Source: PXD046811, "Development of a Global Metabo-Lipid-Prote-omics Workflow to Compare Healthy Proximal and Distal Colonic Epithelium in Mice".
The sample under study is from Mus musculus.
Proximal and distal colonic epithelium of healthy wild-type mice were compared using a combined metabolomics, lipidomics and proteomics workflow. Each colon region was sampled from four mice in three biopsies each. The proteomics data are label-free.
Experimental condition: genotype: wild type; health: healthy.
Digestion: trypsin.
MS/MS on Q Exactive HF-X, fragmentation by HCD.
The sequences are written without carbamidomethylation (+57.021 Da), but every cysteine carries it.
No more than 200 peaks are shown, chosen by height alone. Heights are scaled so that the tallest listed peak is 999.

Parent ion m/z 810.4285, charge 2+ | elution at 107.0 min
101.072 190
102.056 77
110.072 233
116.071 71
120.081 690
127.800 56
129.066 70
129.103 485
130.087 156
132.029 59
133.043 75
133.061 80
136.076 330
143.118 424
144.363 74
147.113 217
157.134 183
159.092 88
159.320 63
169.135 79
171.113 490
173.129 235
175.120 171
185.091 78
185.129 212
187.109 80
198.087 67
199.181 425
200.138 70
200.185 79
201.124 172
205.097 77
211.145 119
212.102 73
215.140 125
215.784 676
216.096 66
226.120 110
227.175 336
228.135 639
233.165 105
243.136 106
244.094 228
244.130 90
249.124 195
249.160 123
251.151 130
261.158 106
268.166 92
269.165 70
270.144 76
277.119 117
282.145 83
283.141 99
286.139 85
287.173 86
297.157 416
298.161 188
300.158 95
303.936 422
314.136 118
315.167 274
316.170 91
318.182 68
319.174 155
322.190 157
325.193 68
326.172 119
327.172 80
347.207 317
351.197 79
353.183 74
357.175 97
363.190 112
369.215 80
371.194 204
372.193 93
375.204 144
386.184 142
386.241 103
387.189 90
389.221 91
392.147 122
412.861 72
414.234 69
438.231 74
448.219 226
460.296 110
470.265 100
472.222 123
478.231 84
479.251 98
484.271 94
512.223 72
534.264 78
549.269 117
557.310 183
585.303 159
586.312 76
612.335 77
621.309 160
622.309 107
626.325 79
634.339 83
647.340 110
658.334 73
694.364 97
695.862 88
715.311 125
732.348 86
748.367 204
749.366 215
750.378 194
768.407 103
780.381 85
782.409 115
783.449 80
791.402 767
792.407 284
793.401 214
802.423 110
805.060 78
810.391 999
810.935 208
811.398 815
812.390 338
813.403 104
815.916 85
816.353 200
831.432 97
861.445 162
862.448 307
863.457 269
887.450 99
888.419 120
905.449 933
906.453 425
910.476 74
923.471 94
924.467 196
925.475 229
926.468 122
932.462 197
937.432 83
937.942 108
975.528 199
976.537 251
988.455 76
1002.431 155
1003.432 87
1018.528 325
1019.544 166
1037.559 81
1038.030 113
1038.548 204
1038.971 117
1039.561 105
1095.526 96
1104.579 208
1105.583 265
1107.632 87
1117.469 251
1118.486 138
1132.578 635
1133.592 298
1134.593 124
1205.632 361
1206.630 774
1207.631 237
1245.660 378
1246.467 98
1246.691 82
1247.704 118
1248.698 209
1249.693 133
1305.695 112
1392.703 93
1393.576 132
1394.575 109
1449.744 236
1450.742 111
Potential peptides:
- AVGFLNINPFVEGSR (0.99)
Modified residues: none
Chemical formula: C74H114N20O21
Calculated monoisotopic mass: 1618.8467 Da
Precursor error: -2.6 ppm
Matched intensity: 25%
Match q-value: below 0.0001
Protein match: Galectin-12 (Lgals12, Q91VD1)
Protein's organism: Mus musculus
Residues whose order the peaks leave open: A1-V2, P9-V11, G13-S14
Interpreted peaks: E immonium (102.056), F immonium (120.081), a2 (143.118), b2 (171.113), y1 (175.120), a3 (200.138), b3 (228.135), internal VEG (286.139), internal GFL (318.182), y3 (319.174), a4 (347.207), b4 (375.204), y4 (448.219), b6-NH3 (585.303), b6-NH3 13C (586.312), y7 (791.402), y7 13C (792.407), y8-H2O (887.450), y8-NH3 (888.419), y8 (905.449), y8 13C (906.453), y9 (1018.528), y10 (1132.578), y11 (1245.660), y13 (1449.744), y13 13C (1450.742)
Looks chimeric with: VAGSVTELIQAAEAMK [z=2] - y1 (147.113), b4 (315.167), b5 (414.234), y4 (478.231), y5 (549.269), y7 (748.367)